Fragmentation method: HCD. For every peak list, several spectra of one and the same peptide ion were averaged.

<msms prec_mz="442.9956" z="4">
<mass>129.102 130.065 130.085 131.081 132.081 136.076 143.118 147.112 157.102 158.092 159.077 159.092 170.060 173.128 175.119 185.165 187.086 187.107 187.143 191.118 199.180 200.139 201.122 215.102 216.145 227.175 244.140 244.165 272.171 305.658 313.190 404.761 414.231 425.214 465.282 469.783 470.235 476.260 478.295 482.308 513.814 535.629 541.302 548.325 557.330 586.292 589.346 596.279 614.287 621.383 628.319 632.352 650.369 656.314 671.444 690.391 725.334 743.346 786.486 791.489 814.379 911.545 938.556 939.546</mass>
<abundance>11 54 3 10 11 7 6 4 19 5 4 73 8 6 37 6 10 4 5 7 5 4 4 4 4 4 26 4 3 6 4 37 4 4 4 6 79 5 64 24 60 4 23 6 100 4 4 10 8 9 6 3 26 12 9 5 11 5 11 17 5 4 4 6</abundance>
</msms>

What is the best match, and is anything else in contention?
RSPEWSAFGIRPPLR, secure, 99%

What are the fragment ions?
[(557.330, "y10(2+)"), (470.235, "b4"), (159.092, "Imm-W"), (478.295, "y8(2+)"), (513.814, "y9(2+)"), (175.119, "y1"), (404.761, "y7(2+)"), (650.369, "y11(2+)"), (244.140, "b2"), (482.308, "y4"), (791.489, "y7-NH3"), (656.314, "b5"), (725.334, "b6-H2O"), (131.081, "internal SA-CO"), (621.383, "y5-NH3"), (628.319, "a5"), (469.783, "y8-NH3(2+)"), (548.325, "y10-H2O(2+)"), (158.092, "y1-NH3"), (743.346, "b6"), (814.379, "b7"), (159.077, "internal SA"), (216.145, "a2"), (938.556, "y8-NH3"), (465.282, "y4-NH3")]